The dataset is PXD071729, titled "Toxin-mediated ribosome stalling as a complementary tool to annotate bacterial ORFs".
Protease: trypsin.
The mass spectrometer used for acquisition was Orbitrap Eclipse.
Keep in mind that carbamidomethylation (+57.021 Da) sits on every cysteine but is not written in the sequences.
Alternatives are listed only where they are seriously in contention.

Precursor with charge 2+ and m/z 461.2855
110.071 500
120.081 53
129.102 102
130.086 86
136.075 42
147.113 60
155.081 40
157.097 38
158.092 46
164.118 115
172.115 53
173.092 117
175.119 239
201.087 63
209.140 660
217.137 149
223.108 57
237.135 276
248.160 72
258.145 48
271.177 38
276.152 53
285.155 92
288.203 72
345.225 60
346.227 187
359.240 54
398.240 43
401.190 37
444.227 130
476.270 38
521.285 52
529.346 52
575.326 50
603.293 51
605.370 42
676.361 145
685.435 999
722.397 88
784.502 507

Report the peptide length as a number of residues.
8 amino acid residues.

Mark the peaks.
110.071 immonium H, 129.102 int. VG-CO, 157.097 int. VG, 158.092 y1-NH3, 175.119 y1, 209.140 a2, 237.135 b2, 271.177 y2-NH3, 285.155 int. GVQ, 288.203 y2, 398.240 int. GVQL, 521.285 b5, 529.346 y4, 685.435 y6, 784.502 y7

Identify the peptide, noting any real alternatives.
1. HVGVQLLR (secure, 99%)

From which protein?
F420H(2)-dependent quinone reductase Rv1261c (Rv1261c, P9WP13), residues 10 to 17.